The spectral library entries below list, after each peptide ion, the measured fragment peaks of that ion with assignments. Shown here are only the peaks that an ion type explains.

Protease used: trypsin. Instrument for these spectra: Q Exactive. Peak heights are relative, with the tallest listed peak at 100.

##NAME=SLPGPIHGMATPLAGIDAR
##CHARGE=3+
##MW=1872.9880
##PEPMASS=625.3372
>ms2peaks
110.071[8.61] <imm(H)>
155.082[12.78] <internal PG>
158.092[2.43] <y1-NH3>
173.129[100.00] <a2>
175.119[9.92] <y1>
183.149[27.10] <internal LP-CO>
195.088[3.52] <internal HG>
201.123[17.10] <b2>
211.144[9.97] <internal LP>
229.130[3.01] <y2-NH3>
246.156[61.43] <y2>
252.134[4.20] <internal PGP>
282.181[2.48] <internal PLA>
286.140[2.65] <internal GID>
326.129[2.50] <internal HGM>
339.203[2.03] <internal PLAG>
344.156[4.65] <y3-NH3>
361.183[7.95] <y3>
365.219[5.94] <internal LPGP>
397.165[3.79] <internal HGMA>
405.225[3.75] <internal GPIH>
406.735[9.95] <y8^2>
457.243[3.99] <y4-NH3>
502.277[14.62] <internal PGPIH>
514.257[2.39] <y5-NH3>
531.289[36.79] <y5>
559.299[5.94] <internal PGPIHG>
602.326[51.86] <y6>
655.339[8.44] <y13^2>
715.410[26.71] <y7>
760.406[5.48] <y15^2>
780.410[3.74] <y16-NH3^2>
788.919[2.32] <y16^2>
795.439[2.69] <y8-NH3>
812.463[45.29] <y8>
828.438[2.90] <y17-H2O^2>
837.444[11.32] <y17^2>
837.945[21.69] <y17^2 M+1>
913.513[8.23] <y9>
984.545[10.65] <y10>
1115.594[2.66] <y11>
1172.609[26.66] <y12>
1309.678[13.60] <y13>
Probability correct: 0.99